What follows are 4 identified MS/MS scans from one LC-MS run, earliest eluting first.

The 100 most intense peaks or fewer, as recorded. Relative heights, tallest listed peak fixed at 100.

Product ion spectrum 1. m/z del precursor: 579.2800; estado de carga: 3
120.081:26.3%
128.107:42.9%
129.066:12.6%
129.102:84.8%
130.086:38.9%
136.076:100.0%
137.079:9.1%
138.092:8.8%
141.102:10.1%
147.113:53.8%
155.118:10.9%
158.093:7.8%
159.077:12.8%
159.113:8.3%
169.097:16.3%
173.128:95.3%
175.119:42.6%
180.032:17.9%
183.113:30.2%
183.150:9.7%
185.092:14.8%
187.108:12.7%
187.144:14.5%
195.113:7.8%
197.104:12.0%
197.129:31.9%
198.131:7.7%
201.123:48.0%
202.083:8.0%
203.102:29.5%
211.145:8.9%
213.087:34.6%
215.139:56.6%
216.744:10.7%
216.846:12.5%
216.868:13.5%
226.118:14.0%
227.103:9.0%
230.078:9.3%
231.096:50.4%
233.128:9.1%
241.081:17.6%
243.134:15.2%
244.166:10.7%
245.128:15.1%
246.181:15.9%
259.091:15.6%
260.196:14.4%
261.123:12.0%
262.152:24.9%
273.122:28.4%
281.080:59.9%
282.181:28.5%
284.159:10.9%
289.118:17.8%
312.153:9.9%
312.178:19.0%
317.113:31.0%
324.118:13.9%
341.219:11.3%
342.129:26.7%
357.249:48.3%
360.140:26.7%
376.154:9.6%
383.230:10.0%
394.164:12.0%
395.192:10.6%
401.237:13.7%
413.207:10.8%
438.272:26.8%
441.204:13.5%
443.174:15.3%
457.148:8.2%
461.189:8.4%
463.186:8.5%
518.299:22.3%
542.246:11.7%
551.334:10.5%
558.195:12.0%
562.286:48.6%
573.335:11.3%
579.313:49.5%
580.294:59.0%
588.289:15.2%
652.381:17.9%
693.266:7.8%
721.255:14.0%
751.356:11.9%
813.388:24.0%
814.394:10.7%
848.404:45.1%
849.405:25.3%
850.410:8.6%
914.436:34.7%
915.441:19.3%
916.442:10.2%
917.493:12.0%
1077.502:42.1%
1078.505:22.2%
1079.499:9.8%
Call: VTEETVYTC[+58.0055]TGHPLK
Estimated probability: 90%
Protein match: Replication factor C subunit 5 (Rfc5, Q9D0F6)
Observed mass: 1734.818 Da
Annotated peaks:
| m/z | ion |
|---|---|
| 129.102 | y1-H2O |
| 130.086 | y1-NH3 |
| 136.076 | imm(Y) |
| 137.079 | imm(Y) 13C |
| 147.113 | y1 |
| 173.128 | a2 |
| 183.113 | b2-H2O |
| 201.123 | b2 |
| 260.196 | y2 |
| 312.153 | b3-H2O |
| 342.129 | int. TEE-H2O |
| 357.249 | y3 |
| 360.140 | int. TEE |
| 441.204 | b4-H2O |
| 457.148 | int. C[+58.0055]TGH |
| 461.189 | int. TEET |
| 542.246 | b5-H2O |
| 551.334 | y5 |
| 652.381 | y6 |
| 813.388 | y7 |
| 814.394 | y7 13C |
| 914.436 | y8 |
| 915.441 | y8 13C |
| 916.442 | y8 13C2 |
| 1077.502 | y9 |
| 1078.505 | y9 13C |
| 1079.499 | y9 13C2 |

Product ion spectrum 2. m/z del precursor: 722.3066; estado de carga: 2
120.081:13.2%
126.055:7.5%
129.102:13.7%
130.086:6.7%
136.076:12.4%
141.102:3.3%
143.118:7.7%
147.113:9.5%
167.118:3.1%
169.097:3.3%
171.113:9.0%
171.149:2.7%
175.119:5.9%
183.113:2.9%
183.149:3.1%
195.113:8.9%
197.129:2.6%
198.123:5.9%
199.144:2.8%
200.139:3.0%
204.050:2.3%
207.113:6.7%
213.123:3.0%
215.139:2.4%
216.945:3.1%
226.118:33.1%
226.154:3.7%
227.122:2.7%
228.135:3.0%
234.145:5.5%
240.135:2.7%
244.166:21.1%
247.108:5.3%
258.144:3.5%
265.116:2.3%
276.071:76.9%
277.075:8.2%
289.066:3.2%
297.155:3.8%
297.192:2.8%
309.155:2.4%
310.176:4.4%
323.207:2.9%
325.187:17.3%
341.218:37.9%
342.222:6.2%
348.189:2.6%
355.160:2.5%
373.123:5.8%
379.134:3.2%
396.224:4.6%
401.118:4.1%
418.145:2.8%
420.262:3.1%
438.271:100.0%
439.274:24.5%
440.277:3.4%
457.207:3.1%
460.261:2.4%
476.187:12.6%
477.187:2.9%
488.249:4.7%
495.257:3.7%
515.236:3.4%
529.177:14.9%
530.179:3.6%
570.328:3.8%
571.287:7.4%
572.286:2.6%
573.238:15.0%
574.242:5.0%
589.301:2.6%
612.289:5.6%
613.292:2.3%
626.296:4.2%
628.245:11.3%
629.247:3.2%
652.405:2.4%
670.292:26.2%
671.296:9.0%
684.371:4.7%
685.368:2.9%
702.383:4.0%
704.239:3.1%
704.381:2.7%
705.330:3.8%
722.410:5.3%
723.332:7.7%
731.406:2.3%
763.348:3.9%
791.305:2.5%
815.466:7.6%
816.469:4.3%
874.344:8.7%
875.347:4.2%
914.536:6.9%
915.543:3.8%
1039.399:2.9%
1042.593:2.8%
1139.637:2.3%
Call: VASFC[+58.0055]DHMFNSK
Estimated probability: 90%
Observed mass: 1442.599 Da
Annotated peaks:
| m/z | ion |
|---|---|
| 120.081 | imm(F) |
| 129.102 | y1-H2O |
| 130.086 | y1-NH3 |
| 143.118 | a2 |
| 147.113 | y1 |
| 171.113 | b2 |
| 234.145 | y2 |
| 240.135 | b3-H2O |
| 258.144 | b3 |
| 348.189 | y3 |
| 495.257 | y4 |
| 626.296 | y5 |
| 628.245 | y10-H2O++ |
| 763.348 | y6 |
| 1039.399 | y8 |

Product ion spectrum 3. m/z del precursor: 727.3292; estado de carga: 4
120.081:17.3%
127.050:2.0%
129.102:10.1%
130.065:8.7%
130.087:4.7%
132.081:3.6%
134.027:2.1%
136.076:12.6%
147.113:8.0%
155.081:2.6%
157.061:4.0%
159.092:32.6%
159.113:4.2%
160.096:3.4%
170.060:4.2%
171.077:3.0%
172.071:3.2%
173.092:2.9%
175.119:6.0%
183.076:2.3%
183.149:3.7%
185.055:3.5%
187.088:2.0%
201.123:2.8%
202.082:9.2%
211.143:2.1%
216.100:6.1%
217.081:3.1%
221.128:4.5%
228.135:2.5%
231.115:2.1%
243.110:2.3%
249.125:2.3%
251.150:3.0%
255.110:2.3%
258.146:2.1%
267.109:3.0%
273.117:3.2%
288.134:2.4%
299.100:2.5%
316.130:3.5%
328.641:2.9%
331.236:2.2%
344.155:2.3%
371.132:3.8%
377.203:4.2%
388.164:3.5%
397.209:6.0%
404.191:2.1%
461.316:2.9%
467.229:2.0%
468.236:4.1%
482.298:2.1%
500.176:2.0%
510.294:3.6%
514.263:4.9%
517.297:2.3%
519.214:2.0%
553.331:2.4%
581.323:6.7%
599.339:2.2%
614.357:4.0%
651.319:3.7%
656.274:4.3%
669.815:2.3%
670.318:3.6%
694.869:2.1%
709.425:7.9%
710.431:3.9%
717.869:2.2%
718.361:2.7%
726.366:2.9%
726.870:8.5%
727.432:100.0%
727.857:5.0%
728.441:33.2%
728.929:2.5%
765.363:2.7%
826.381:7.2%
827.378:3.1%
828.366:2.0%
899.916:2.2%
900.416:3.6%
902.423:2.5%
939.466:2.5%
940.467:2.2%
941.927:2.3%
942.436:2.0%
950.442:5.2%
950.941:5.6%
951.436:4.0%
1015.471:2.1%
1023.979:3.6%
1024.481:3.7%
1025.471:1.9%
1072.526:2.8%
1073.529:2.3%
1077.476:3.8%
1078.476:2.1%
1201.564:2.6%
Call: SNWEAGNTFTC[+58.0055]SVLHEGLHNHHTEK
Estimated probability: 90%
Observed mass: 2905.288 Da
Annotated peaks:
| m/z | ion |
|---|---|
| 120.081 | imm(F) |
| 129.102 | y1-H2O |
| 130.087 | y1-NH3 |
| 147.113 | y1 |
| 159.092 | imm(W) |
| 160.096 | imm(W) 13C |
| 185.055 | b2-NH3 |
| 202.082 | b2 |
| 243.110 | int. AGN |
| 249.125 | y4-NH3++ |
| 255.110 | int. GNT-H2O |
| 258.146 | y2-H2O |
| 273.117 | int. GNT |
| 344.155 | int. AGNT |
| 371.132 | b3-NH3 |
| 377.203 | y3 |
| 388.164 | b3 |
| 500.176 | b4-NH3 |
| 514.263 | y4 |
| 651.319 | y5 |
| 669.815 | y11++ |
| 670.318 | y11++ 13C |
| 765.363 | y6 |
| 899.916 | y15++ |
| 900.416 | y15++ 13C |
| 902.423 | y7 |
| 941.927 | y16-NH3++ |
| 942.436 | y16-NH3++ 13C |
| 950.442 | y16++ |
| 950.941 | y16++ 13C |
| 951.436 | y16++ 13C2 |
| 1015.471 | y17-NH3++ |
| 1023.979 | y17++ |
| 1024.481 | y17++ 13C |
| 1072.526 | y9 |
| 1073.529 | y9 13C |
| 1201.564 | y10 |

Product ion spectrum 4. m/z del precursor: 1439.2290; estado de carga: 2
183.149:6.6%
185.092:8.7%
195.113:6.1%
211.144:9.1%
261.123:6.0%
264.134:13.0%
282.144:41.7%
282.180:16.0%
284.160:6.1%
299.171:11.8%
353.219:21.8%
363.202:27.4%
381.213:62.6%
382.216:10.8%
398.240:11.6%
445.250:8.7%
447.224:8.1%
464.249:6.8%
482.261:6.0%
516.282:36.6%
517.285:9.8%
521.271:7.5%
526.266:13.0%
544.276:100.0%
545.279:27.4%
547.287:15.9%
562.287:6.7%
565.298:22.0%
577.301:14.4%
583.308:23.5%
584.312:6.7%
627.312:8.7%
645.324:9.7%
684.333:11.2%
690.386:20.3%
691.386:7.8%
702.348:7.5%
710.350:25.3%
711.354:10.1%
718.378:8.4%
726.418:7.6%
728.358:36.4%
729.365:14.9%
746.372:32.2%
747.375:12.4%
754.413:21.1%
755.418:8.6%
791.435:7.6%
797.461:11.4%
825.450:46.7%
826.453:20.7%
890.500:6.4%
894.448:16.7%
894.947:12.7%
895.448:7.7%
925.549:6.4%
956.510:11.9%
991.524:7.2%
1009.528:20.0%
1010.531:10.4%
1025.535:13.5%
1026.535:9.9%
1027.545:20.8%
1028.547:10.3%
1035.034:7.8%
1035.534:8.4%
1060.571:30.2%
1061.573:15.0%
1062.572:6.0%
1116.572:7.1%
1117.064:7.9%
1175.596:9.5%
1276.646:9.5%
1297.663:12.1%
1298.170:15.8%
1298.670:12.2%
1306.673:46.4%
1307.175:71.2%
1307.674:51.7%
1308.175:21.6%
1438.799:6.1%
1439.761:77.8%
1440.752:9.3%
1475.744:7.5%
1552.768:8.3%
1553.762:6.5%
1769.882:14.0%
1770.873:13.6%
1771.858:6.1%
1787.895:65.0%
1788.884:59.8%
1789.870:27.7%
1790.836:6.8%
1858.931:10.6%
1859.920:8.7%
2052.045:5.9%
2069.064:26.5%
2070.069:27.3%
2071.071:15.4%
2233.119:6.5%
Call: TTPPSVYPLAPGSAAQTNSM[+15.9949]VTLGC[+58.0055]LVK
Estimated probability: 85%
Observed mass: 2876.443 Da
Annotated peaks:
| m/z | ion |
|---|---|
| 185.092 | b2-H2O |
| 282.144 | b3-H2O |
| 282.180 | int. PLA |
| 284.160 | int. PSV |
| 381.213 | int. PPSV |
| 382.216 | int. PPSV 13C |
| 447.224 | int. PSVY |
| 544.276 | int. PPSVY |
| 545.279 | int. PPSVY 13C |
| 565.298 | b6-H2O |
| 577.301 | y5 |
| 583.308 | b6 |
| 584.312 | b6 13C |
| 690.386 | y6 |
| 691.386 | y6 13C |
| 718.378 | a7 |
| 728.358 | b7-H2O |
| 729.365 | b7-H2O 13C |
| 746.372 | b7 |
| 747.375 | b7 13C |
| 791.435 | y7 |
| 890.500 | y8 |
| 956.510 | b9 |
| 1009.528 | b10-H2O |
| 1010.531 | b10-H2O 13C |
| 1027.545 | b10 |
| 1028.547 | b10 13C |
| 1060.571 | y10-CH4SO |
| 1061.573 | y10-CH4SO 13C |
| 1062.572 | y10-CH4SO 13C2 |

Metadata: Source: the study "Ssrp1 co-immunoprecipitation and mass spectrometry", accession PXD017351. Sample origin: Mus musculus. The study asks how the histone H2A/H2B chaperone FACT silences endogenous retroviruses in mouse embryonic stem cells. To find Ssrp1 interaction partners, HA-tagged Ssrp1 was immunoprecipitated from mouse embryonic stem cells and compared with cells expressing the HA tag alone. The sample: strain: E14 embryonic stem cells; material: cells; treatment: bait: 3HA-Ssrp1; extract: anti-HA immunoprecipitation. Enzyme: trypsin. Instrument: Q Exactive (fragmentation by HCD).